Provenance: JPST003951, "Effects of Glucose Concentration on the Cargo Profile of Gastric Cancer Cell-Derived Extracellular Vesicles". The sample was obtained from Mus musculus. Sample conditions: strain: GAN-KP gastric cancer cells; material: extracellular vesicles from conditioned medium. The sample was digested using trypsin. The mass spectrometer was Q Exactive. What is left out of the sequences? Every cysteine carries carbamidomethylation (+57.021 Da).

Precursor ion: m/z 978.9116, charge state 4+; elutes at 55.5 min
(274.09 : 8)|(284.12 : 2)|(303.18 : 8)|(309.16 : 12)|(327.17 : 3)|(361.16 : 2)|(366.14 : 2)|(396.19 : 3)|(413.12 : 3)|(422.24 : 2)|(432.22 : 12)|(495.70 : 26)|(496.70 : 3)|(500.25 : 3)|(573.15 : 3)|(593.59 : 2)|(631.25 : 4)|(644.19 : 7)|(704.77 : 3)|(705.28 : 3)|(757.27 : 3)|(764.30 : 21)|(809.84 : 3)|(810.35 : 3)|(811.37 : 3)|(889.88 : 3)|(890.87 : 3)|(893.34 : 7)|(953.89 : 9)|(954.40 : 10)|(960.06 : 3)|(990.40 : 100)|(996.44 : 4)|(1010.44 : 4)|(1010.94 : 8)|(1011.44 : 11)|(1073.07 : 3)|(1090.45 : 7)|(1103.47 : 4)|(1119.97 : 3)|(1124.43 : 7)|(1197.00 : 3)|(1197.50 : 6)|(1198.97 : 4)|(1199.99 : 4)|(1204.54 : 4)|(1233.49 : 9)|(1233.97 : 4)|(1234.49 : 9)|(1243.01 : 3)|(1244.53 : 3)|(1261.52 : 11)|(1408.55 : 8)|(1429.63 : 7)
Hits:
1. CDHCALGYFHFPLCQLCGCSPAGTLPEGCDEAGR, confident, 99%
Monoisotopic mass: 3911.6041 Da
Explained intensity: 76%
Backbone bonds with an ion: 22 of 33
From protein: Laminin subunit alpha-5 (Lama5, Q61001)
Residues: 577-610
Taxon: Mus musculus
Order taken from the database: C1-H3, G7-F9, P12-L13, G18-C19, P21-A22, G28-D30, A32-R34
Fragment annotation:
y3: 303.18
y4: 432.22
y7: 764.30
y8: 893.34
y9: 990.40
y9^2+: 495.70
y10: 1103.47
y11: 1204.54
y12: 1261.52
y14: 1429.63
b3: 413.12
b4: 573.15
b5: 644.19
b6: 757.27
b9: 1124.43
b10^2+: 631.25
b11: 1408.55
b11^2+: 704.77
b13^2+: 809.84
b14^2+: 889.88
b14^3+: 593.59
b15^2+: 953.89
b16^2+: 1010.44
b17^2+: 1090.45
b19^2+: 1198.97
y12-17: 1244.53
b20-18^2+: 1233.49
b20-17^2+: 1233.97
internal PEG: 284.12
internal PAGT: 327.17
b16^2+ M+1: 1010.94
b16^2+ M+2: 1011.44